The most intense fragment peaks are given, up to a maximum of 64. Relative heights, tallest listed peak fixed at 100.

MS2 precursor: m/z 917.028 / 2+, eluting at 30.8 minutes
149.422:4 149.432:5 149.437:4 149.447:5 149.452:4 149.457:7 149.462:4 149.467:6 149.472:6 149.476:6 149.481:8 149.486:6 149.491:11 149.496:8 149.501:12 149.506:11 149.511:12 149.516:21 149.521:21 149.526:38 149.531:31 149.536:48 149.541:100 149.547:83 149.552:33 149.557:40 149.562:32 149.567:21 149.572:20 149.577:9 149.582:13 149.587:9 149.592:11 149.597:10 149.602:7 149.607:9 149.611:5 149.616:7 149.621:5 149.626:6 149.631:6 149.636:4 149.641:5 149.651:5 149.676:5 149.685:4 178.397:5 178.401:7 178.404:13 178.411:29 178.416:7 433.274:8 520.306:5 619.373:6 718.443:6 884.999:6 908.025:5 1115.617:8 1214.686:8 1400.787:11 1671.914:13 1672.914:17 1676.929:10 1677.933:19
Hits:
- (tmtpro)-QSVVTLQGSAVVANR [90%]
Calculated mass: 1832.0441 Da
Explained intensity: 6%
Observed mass: 1832.041 Da
Residues the ladder does not order: T5-R15
Fragment matches: 433.274: b1; 520.306: b2; 619.373: b3; 718.443: b4; 908.025: parent-18^2; 1115.617: y11; 1214.686: y12; 1400.787: y14

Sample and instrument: Sample species: Homo sapiens. The sample: strain: HCT116; material: cell lysate; extract: soluble fraction after 48-58 °C heat gradient; multiplexed treatments: water control, O-acetyl-ADP-ribose, ADP-ribose, nicotinamide, NAD, AMP (1 mM each). The protease used was trypsin. Peptides were fragmented with HCD and the spectra were recorded on Orbitrap Fusion Lumos.